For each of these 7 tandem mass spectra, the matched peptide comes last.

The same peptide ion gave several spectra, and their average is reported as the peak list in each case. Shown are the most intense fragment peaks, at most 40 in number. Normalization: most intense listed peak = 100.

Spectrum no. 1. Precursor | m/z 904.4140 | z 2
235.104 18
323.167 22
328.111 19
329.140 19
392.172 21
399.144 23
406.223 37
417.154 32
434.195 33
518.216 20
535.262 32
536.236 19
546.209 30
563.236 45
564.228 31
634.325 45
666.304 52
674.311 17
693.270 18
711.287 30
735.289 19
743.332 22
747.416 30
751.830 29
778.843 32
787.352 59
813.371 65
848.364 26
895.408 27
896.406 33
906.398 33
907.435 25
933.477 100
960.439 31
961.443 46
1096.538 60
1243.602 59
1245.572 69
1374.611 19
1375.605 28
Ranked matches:
1. AYAQEN(+0.98)GLFFMETSAK (confidence 0.99)
Chemical formula: C81H118N18O27S | Residues the ladder does not order: A1-Y2, N6-G7, T13-K16
What each peak is: {"1245.57": "y11", "813.37": "y7", "787.35": "y14^2+", "666.30": "y6", "563.24": "b5", "406.22": "y4", "434.20": "b4", "535.26": "y5", "778.84": "y14-NH3^2+", "960.44": "y8", "546.21": "b5-NH3", "751.83": "y13^2+", "1375.61": "y12 M+1", "895.41": "precursor-H2O^2+", "848.36": "b8", "743.33": "y13-NH3^2+", "1374.61": "y12", "735.29": "b7", "329.14": "int. AQE", "235.10": "b2"}

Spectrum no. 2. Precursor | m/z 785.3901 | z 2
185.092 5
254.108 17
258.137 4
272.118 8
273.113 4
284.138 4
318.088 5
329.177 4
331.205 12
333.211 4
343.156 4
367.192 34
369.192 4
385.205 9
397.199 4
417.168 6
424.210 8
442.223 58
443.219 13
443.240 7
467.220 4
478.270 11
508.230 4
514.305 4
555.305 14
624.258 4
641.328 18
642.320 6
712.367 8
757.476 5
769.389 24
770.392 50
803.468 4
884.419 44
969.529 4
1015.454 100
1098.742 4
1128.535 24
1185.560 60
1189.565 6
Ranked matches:
1. (+42.01)-AASIGIMDGAYFVGR (confidence 0.99)
Chemical formula: C70H108N18O21S | Residues the ladder does not order: A1-A2, V13-R15
What each peak is: {"1015.45": "y9", "1185.56": "y11", "442.22": "b5", "884.42": "y8", "367.19": "b4-H2O", "1128.54": "y10", "769.39": "y7", "641.33": "y5", "254.11": "b3-H2O", "555.31": "b6", "443.22": "b5 M+1", "331.21": "y3", "478.27": "y4", "385.21": "b4", "424.21": "b5-H2O", "272.12": "b3", "712.37": "y6", "417.17": "int. GIMD", "185.09": "b2", "467.22": "int. YFVG", "508.23": "y9^2+", "329.18": "int. ASIG", "258.14": "int. SIG"}

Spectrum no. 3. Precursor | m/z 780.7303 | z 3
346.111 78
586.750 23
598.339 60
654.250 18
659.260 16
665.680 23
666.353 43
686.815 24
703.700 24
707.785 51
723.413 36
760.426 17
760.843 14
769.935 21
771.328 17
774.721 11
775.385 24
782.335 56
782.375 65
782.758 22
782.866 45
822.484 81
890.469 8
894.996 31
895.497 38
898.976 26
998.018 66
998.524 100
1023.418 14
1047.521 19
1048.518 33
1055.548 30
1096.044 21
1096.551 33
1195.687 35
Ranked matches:
1. C(+57.02)ANPTGNSLTEPYIVAHNLLR (confidence 0.90)
Chemical formula: C101H162N30O32S | Residues the ladder does not order: C1-A2, P4-T5, G6-S8, L9-E11, P12-I14, A16-R21
What each peak is: {"998.52": "y18^2+ M+1", "822.48": "y7", "346.11": "b3", "998.02": "y18^2+", "598.34": "y10^2+", "723.41": "y6", "1195.69": "y10", "898.98": "y16^2+", "703.70": "y19^3+", "665.68": "y18^3+", "769.94": "y13^2+", "774.72": "precursor-H2O^3+", "890.47": "y16-NH3^2+"}

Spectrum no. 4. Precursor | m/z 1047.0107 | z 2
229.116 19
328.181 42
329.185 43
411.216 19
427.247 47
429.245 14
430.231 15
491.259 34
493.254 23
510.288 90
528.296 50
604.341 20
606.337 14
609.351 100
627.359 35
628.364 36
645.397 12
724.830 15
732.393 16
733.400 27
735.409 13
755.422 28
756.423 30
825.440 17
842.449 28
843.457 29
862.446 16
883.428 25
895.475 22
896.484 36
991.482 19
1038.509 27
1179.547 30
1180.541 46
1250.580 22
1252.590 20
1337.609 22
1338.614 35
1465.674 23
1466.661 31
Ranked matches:
1. DLVVTVQ(+0.98)SAMGEEQ(+0.98)IC(+57.02)ALK (confidence 0.99)
Chemical formula: C88H149N21O33S2 | Taxon: Zea mays | Residues the ladder does not order: D1-L2, M10-G11, C16-K19
What each peak is: {"609.35": "b6-H2O", "510.29": "b5-H2O", "528.30": "b5", "427.25": "b4", "328.18": "b3", "896.48": "b9-H2O", "1338.61": "y12 M+1", "627.36": "b6", "491.26": "y4", "1466.66": "y13", "1179.55": "y10", "756.42": "b7", "843.46": "b8", "733.40": "y6", "1038.51": "precursor-NH3^2+", "883.43": "y16^2+", "1337.61": "y12", "1250.58": "y11", "604.34": "y5", "991.48": "y8", "229.12": "b2", "825.44": "b8-H2O", "862.45": "y7", "724.83": "y13-H2O^2+"}

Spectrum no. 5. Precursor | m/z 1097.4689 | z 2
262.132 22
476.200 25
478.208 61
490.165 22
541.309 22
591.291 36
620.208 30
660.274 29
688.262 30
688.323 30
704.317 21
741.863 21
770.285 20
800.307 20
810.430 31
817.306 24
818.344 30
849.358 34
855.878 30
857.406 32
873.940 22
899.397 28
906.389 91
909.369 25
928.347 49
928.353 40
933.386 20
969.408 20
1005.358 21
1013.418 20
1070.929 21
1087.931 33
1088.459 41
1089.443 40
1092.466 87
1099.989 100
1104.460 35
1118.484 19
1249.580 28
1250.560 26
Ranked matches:
1. DAAATEEEEGVWGEEITDDK (confidence 0.99)
Chemical formula: C91H136N22O41 | Residues the ladder does not order: D1-A4, T5-E6, E9-V11, T17-D18, D19-K20
What each peak is: {"906.39": "y8", "1092.47": "y9", "478.21": "y4", "1088.46": "precursor-H2O^2+", "928.35": "b9-H2O", "591.29": "y5", "849.36": "y7", "818.34": "y14^2+", "688.26": "b7", "660.27": "a7", "817.31": "b8", "262.13": "y2", "933.39": "y16^2+"}

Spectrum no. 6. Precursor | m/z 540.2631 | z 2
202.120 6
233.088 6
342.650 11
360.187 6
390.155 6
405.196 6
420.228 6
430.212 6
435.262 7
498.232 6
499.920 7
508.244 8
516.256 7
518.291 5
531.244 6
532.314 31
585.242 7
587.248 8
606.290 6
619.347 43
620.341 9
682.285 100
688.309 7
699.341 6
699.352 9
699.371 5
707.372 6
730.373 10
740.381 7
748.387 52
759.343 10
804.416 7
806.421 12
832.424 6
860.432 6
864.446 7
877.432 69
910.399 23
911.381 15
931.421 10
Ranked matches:
1. AMEESPLFR (confidence 0.99)
Chemical formula: C47H74N12O15S | Residues the ladder does not order: A1-M2, L7-R9
What each peak is: {"877.43": "y7", "748.39": "y6", "619.35": "y5", "532.31": "y4", "730.37": "y6-H2O", "620.34": "y5 M+1", "435.26": "y3", "430.21": "y7-H2O^2+", "531.24": "precursor-H2O^2+"}

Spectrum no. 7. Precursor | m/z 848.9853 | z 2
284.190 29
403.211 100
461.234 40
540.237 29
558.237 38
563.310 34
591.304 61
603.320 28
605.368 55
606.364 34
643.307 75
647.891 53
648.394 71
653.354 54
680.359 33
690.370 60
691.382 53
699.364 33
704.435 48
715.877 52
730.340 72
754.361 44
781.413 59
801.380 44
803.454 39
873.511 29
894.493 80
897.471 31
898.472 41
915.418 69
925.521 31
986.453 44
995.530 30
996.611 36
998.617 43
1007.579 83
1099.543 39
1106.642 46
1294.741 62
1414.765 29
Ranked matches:
1. AVLSGYVLLQHIPSSL (confidence 0.90)
Chemical formula: C79H129N19O22 | Residues the ladder does not order: A1-L3, S4-Y6, H11-I12, P13-L16
What each peak is: {"403.21": "y4", "1007.58": "y9", "894.49": "y8", "1294.74": "b12", "591.30": "b6", "690.37": "b7", "781.41": "y7", "653.35": "y6", "691.38": "b7 M+1", "1106.64": "y10", "803.45": "b8", "563.31": "a6", "284.19": "b3"}

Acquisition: Species sampled: Zea mays. Fragmented by CID.